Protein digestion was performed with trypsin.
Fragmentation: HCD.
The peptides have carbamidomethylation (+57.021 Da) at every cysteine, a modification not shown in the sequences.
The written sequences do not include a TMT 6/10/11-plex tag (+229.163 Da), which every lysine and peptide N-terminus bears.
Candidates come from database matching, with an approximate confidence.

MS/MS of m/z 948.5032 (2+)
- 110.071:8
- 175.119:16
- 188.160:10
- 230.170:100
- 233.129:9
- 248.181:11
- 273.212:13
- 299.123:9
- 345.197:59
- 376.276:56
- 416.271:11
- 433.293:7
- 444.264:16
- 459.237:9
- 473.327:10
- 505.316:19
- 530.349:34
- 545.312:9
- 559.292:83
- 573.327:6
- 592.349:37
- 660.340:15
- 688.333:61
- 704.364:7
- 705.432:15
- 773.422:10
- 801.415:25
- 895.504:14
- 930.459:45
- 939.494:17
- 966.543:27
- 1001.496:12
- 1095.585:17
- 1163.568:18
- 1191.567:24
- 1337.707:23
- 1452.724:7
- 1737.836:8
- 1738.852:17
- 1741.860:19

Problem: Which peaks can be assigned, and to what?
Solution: 376.276 -> y1+ | 505.316 -> y2+ | 592.349 -> y3+ | 705.432 -> y4+ | 895.504 -> y5+ | 966.543 -> y6+ | 1095.585 -> y7+ | 1337.707 -> y9+ | 345.197 -> b1+ | 444.264 -> b2+ | 559.292 -> b3+ | 688.333 -> b4+ | 801.415 -> b5+ | 930.459 -> b6+ | 1001.496 -> b7+ | 1191.567 -> b8+ | 416.271 -> a2+ | 660.340 -> a4+ | 773.422 -> a5+ | 1163.568 -> a8+ | 939.494 -> prec-H2O++ | 230.170 -> tag ion

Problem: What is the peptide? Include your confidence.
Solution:
1) DVDEIEAW[Trp->Kynurenin]ISEK, very likely, 90%

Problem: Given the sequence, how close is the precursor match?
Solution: m/z calculated: 948.5038. Resulting error: -0.6 ppm.

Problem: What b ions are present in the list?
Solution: b1, b2, b3, b4, b5, b6, b7 and b8.

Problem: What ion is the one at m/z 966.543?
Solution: Peak m/z 966.543 -> y6+: the last 6 residues (AWISEK), charge 1+.

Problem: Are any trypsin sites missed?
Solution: There are none.